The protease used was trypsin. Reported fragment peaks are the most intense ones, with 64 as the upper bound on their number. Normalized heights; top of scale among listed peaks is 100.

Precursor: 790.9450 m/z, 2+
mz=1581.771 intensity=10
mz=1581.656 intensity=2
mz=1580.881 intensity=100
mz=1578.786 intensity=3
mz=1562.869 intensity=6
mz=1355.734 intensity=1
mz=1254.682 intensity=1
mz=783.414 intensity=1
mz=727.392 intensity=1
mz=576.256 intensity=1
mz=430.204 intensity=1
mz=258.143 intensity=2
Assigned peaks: 1254.682: y11 | 1355.734: y12 +T | 258.143: y2-17 | 1580.881: p
Top candidate: KPTPEGDLEILLQK
Confidence: possible
Measured neutral mass: 1579.875 Da